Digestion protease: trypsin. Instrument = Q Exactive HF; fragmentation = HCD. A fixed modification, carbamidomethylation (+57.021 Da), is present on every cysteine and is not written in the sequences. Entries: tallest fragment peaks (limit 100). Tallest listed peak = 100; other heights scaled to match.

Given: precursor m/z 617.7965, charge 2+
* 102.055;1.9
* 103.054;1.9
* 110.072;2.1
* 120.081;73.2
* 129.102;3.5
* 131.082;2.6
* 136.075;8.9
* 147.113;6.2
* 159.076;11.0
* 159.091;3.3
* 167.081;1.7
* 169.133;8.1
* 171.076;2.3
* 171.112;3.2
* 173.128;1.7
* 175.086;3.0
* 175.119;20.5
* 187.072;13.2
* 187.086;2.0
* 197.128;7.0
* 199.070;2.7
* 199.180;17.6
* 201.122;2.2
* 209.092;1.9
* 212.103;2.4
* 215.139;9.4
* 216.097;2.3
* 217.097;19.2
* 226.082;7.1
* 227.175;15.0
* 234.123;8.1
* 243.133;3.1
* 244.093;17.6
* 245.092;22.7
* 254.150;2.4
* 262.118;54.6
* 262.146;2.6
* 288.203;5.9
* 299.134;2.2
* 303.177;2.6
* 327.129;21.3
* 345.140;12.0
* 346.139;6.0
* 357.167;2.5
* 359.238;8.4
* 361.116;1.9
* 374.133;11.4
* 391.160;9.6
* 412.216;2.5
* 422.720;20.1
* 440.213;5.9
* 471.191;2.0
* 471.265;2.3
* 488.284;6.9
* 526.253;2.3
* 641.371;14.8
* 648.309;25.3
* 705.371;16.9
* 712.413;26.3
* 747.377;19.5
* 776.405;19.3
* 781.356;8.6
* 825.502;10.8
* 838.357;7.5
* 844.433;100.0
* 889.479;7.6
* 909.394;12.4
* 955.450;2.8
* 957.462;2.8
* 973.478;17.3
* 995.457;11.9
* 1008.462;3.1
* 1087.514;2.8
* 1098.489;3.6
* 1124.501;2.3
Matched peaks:
- 175.119: y1 +R
- 288.203: y2 +L
- 359.238: y3 +A
- 488.284: y4 +E
- 648.309: y5 +C
- 747.377: y6 +V
- 844.433: y7 +P
- 422.720: y7++
- 973.478: y8 +E
- 1087.514: y9 +N
- 262.118: b2 +FN
- 391.160: b3 +E
- 955.450: y8-H2O
- 245.092: b2-NH3
- 374.133: b3-NH3
- 471.191: b4-NH3
- 234.123: a2
- 169.133: PV-CO internal
- 197.128: PV internal
- 216.097: NE-CO internal
- 226.082: NE-H2O internal
- 244.093: NE internal
- 361.116: CEA internal
- 440.213: NEPV internal
- 102.055: Imm-E
- 120.081: Imm-F
Proposed sequence: FNEPVCEALR
Probability: 99%
Modified residues: only the fixed ones
Chemical formula: C53H83N15O17S
Calculated mass: 1233.5812 Da
Precursor error: -2.2 ppm
Backbone bonds with an ion: 9 of 9
Neutral mass: 1233.578 Da